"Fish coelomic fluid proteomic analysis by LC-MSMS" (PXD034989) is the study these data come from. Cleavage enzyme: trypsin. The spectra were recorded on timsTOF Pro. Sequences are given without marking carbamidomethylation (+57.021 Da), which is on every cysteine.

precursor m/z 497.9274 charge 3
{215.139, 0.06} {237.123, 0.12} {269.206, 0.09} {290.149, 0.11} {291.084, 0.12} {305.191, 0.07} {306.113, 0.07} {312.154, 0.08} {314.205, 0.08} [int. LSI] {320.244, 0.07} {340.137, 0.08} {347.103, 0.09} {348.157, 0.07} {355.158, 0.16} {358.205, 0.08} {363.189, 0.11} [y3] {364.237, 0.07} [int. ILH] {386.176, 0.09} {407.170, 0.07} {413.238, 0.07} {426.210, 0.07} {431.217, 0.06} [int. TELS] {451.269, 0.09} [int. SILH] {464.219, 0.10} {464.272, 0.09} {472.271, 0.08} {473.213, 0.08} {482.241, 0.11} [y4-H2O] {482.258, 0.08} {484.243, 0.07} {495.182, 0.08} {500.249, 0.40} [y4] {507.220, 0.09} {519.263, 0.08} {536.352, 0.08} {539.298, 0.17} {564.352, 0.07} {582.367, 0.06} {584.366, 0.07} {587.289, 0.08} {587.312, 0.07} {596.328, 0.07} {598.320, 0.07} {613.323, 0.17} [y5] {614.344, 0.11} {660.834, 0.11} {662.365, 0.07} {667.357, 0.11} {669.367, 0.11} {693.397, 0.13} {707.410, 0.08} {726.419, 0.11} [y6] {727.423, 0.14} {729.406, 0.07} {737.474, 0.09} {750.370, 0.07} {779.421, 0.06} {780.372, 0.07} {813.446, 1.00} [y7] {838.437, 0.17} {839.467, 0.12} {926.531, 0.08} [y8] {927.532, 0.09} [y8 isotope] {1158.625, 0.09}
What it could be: {"ATYTELSILHSEK": "confident"}
Chemical formula: C66H106N16O23
Monoisotopic mass: 1490.7617 Da
Precursor error: -0.9 ppm
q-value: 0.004
Source protein: Hemoglobin beta embryonic-3 (LOC116044342, A0A8C9Z8B9)
Neutral mass: 1490.760 Da
Order taken from the database: A1-E5, S11-K13